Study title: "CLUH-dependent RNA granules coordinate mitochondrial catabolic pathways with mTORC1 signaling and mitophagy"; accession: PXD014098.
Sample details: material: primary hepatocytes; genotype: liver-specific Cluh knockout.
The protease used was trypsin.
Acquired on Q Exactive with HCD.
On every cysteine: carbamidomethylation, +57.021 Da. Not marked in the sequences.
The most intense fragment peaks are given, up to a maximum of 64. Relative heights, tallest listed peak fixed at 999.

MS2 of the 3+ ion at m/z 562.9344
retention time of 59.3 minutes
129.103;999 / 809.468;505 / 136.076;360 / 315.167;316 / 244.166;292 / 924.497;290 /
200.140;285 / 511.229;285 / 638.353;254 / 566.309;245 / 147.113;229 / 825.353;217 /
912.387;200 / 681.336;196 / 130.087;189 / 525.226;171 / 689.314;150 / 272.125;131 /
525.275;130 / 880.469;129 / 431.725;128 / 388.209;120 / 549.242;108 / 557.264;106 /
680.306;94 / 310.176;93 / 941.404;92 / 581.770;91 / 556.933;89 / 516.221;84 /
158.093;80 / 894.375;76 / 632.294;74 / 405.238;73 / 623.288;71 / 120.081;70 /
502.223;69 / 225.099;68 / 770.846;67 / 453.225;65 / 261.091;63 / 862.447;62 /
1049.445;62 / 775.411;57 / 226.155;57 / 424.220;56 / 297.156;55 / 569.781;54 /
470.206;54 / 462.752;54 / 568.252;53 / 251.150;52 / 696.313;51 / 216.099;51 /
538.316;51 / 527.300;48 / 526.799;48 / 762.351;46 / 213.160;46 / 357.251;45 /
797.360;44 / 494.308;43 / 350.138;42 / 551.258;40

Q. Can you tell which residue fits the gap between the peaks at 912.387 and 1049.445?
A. The residue mass of histidine (H) is 137.059, which matches the gap of 137.058.

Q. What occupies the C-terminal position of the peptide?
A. Residue: lysine (K).

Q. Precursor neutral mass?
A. Result 1685.781 Da; calc: (m/z − 1.00728) × 3.

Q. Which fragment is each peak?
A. y1 +K (147.113), y2 +Y (310.176), y3 +N (424.220), y5 +IT (638.353), y6 +H (775.411), y6^2 (388.209), y7 +S (862.447), y7^2 (431.725), y9^2 +FE (569.781), b4 (549.242), b5 +F (696.313), b6 +E (825.353), b7 +S (912.387), b8 +H (1049.445), b8^2 (525.226), b9^2 +I (581.770), b10^2 +T (632.294), b11^2 +N (689.314), b12^2 +Y (770.846), y1-H2O (129.103), y1-NH3 (130.087), b2-NH3 (261.091), b7-H2O (894.375), b8-H2O^2 (516.221), b10-H2O^2 (623.288), b11-H2O^2 (680.306), a6 (797.360), precursor-H2O^3 (556.933), precursor-NH3^3 (557.264), int. TN (216.099), int. SH (225.099), int. HI (251.150), immonium F (120.081), immonium Y (136.076)

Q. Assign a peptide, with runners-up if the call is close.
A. YNRDFESHITNYK
Confidence in the match: 99%

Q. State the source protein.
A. Eukaryotic translation initiation factor 3 subunit C (Eif3c, Q8R1B4), residues 148 to 160.